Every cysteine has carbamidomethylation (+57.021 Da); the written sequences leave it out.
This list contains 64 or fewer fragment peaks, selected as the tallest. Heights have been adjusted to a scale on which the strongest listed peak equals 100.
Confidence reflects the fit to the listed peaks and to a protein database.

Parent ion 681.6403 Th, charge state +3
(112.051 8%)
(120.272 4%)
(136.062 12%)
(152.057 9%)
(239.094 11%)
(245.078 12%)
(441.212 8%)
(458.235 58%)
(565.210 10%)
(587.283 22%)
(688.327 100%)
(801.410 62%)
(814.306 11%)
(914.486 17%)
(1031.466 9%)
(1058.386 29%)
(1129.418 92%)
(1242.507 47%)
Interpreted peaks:
| m/z | ion |
|---|---|
| 458.24 | y(4) |
| 587.28 | y(5) |
| 688.33 | y(6) |
| 801.41 | y(7) |
| 914.49 | y(8) |
| 814.31 | b(6) |
| 1058.39 | b(8) |
| 1129.42 | b(9) |
| 565.21 | b(9)++ |
| 1242.51 | b(10) |
| 441.21 | y(4)-NH3 |
| 245.08 | internal-DE |
Top hit: RFS[Phospho]DIDEDALLTEPGER (prob. 90%)
Modified residues: phosphorylation on S3; Elemental formula: C83H132N23O35P; Calculated mass: 2041.8994 Da; Explained intensity: 90%; Backbone bonds with an ion: 7 of 16; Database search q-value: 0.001; Taxon: Exaiptasia diaphana; Measured neutral mass: 2041.899 Da

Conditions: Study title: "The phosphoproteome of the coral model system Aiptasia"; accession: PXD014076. The origin of the sample is Exaiptasia diaphana. Sample details: material: whole anemones; extract: TiO2 phosphopeptide enrichment after high pH fractionation. Protein digestion was performed with trypsin. Charge deconvolution was applied to those fragments whose charge was readable.